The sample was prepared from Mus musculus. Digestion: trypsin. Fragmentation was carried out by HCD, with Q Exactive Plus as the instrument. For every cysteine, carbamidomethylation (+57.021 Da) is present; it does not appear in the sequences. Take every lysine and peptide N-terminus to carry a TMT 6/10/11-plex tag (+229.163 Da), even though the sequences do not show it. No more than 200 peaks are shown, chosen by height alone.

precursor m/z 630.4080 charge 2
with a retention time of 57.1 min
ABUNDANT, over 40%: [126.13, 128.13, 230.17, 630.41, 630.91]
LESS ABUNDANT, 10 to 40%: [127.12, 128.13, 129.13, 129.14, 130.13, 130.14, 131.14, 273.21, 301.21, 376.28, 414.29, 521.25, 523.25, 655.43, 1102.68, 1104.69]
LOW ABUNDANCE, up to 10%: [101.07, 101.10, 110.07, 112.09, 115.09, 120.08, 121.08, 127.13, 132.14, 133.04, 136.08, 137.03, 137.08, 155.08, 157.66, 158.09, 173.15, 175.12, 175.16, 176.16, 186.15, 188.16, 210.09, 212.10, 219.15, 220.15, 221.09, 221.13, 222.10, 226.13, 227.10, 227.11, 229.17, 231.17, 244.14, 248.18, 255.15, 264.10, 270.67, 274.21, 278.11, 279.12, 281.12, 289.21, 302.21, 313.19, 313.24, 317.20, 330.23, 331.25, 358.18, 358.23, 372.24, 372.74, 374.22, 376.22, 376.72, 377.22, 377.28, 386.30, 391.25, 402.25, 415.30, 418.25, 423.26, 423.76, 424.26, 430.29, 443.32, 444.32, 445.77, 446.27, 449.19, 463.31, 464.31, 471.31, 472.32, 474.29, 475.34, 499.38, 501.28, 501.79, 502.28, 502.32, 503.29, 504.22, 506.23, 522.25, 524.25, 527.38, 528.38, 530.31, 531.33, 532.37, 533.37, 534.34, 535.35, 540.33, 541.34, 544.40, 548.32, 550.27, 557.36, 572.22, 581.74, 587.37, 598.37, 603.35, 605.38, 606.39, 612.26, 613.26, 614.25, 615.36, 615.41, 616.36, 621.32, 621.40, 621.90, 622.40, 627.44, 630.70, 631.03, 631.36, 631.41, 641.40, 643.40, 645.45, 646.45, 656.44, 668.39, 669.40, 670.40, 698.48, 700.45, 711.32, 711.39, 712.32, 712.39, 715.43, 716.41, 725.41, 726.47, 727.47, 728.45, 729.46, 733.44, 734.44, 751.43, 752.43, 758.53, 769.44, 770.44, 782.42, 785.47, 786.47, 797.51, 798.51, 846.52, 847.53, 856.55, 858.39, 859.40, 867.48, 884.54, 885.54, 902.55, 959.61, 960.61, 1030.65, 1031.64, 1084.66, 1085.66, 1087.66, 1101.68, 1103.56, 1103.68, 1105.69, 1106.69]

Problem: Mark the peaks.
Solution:
376.28 y1 +K
463.31 y2 +S
534.34 y3 +A
605.38 y4 +A
733.44 y5 +Q
846.52 y6 +L
959.61 y7 +L
301.21 b1 +A
414.29 b2 +L
527.38 b3 +L
655.43 b4 +Q
726.47 b5 +A
797.51 b6 +A
884.54 b7 +S
587.37 y4-H2O
715.43 y5-H2O
716.41 y5-NH3
273.21 a1
386.30 a2
499.38 a3
627.44 a4
698.48 a5
856.55 a7
621.40 prec-H2O++
621.90 prec-NH3++
630.41 prec++
313.19 int(LQA)
101.07 imm. Q
230.17 whole tag
126.13 reporter ion
127.12 reporter ion
127.13 reporter ion
128.13 reporter ion
128.13 reporter ion
129.13 reporter ion
129.14 reporter ion
130.13 reporter ion
130.14 reporter ion
131.14 reporter ion
132.14 reporter ion isotope
231.17 whole tag isotope
274.21 a1 isotope
302.21 b1 isotope
377.28 y1 isotope
415.30 b2 isotope
464.31 y2 isotope
528.38 b3 isotope
535.35 y3 isotope
606.39 y4 isotope
622.40 prec-NH3++ isotope
630.91 prec++ isotope
631.41 prec++ 2nd isotope
656.44 b4 isotope
727.47 b5 isotope
734.44 y5 isotope
798.51 b6 isotope
847.53 y6 isotope
960.61 y7 isotope

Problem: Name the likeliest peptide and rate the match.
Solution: ALLQAASK (99%)

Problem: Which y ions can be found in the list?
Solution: y1, y2, y3, y4, y5, y6 and y7.

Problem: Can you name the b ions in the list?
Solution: b1, b2, b3, b4, b5, b6 and b7.